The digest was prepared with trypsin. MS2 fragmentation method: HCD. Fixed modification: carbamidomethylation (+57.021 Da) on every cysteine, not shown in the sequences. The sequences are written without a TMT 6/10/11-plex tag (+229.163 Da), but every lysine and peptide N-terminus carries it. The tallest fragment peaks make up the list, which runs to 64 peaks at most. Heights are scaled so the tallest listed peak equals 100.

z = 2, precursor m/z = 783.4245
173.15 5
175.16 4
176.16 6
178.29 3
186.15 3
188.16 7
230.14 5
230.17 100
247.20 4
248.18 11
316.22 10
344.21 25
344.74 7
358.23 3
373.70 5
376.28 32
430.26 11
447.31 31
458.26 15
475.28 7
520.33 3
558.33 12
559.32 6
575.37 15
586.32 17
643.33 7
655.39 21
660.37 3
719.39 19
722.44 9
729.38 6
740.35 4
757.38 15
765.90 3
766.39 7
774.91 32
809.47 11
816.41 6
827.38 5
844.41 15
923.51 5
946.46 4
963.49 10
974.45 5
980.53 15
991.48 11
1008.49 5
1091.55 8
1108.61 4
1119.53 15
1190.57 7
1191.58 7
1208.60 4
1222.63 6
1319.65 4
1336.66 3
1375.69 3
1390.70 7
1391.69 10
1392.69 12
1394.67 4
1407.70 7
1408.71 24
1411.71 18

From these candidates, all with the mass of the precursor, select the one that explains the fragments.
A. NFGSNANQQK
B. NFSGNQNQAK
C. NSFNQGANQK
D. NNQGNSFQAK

D: NNQGNSFQAK. Count the b and y ions that match: 4 for A, 8 for B, 4 for C and 17 for D.

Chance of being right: 0.99
Matched peaks:
  230.17 tag ion
  376.28 y1
  774.91 prec-NH3^2+
  447.31 y2
  344.21 b1
  586.32 b3
  458.26 b2
  844.41 b6
  980.53 y7
  1119.53 b8
  575.37 y3
  757.38 b5
  558.33 a3
  430.26 a2
  809.47 y5
  991.48 b7
  316.22 a1
  963.49 a7
  722.44 y4
  1091.55 a8
  1191.58 b9 isotope
  643.33 b4
  1190.57 b9
  816.41 a6
  1222.63 y9
  923.51 y6
  827.38 b6-NH3
  974.45 b7-NH3
  740.35 b5-NH3